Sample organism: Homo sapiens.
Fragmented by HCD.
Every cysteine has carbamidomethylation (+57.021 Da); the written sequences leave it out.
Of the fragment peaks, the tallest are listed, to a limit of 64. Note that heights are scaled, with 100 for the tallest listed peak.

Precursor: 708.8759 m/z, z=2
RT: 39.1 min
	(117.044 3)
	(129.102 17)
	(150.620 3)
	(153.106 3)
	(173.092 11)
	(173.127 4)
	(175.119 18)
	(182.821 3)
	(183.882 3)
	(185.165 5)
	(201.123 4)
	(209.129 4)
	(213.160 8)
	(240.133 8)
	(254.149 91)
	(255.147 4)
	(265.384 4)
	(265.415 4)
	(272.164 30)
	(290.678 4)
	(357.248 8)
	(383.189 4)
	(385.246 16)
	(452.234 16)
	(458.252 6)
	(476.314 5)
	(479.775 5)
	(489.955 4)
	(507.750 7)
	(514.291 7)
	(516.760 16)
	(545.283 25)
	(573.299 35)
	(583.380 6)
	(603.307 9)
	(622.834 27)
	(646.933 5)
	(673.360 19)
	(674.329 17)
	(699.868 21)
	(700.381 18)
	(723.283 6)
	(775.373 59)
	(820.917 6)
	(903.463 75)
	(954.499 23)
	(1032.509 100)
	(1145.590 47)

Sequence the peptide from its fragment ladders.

In neutral form, the 2+ precursor at m/z 708.8759 has a mass of 1415.737 Da.

Here is the y series, read from the C-terminus and starting from water plus a proton (19.018):
y1 175.119: +156.101 = R
y3 458.252: +283.133 = tentatively P + W, order unknown
y4 545.283: +87.031 = S
y5 674.329: +129.046 = E
y6 775.373: +101.044 = T
y7 903.463: +128.090 = K
y8 1032.509: +129.046 = E
What is left from the last y ion to MH+: 384.24 = residues left unassigned

b ions in order from the N-terminus, measured from a proton (1.007):
b2 173.092: +172.085 = tentatively A + T, order unknown
b3 272.164: +99.072 = V
b4 385.246: +113.082 = L/I
b5 514.291: +129.045 = E
b 1145.590: +631.299 = residues left unassigned
The last b ion falls 253.14 short of MH+ minus water, which corresponds to tentatively P + R, order unknown

Across the two ladders, b 1145.590 to the complement of y 458.252: 186.09 = W
Across the two ladders, b 1145.590 to the complement of y 175.119: 97.04 = P

Combined: (172.085 Da)VLEKTESWPR. These steps give only the mass of each gap. L is written for L/I.

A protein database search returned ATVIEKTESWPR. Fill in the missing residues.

172.085: AT, 172.085 by calculation
Its calculated mass is 1415.741 Da, and the precursor gives 1415.737.

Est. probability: 99%
Peak assignments:
| m/z | ion |
|---|---|
| 173.092 | b2 |
| 173.127 | TV-CO internal |
| 175.119 | y1 |
| 185.165 | VI-CO internal |
| 201.123 | TV internal |
| 213.160 | VI internal |
| 254.149 | b3-H2O |
| 255.147 | y2-NH3 |
| 272.164 | b3 |
| 357.248 | a4 |
| 385.246 | b4 |
| 452.234 | y7^2 |
| 458.252 | y3 |
| 507.750 | y8-H2O^2 |
| 514.291 | b5 |
| 516.760 | y8^2 |
| 545.283 | y4 |
| 573.299 | b10^2 |
| 622.834 | y10^2 |
| 673.360 | y11^2 |
| 674.329 | y5 |
| 699.868 | precursor-H2O^2 |
| 775.373 | y6 |
| 903.463 | y7 |
| 1032.509 | y8 |
| 1145.590 | b10 |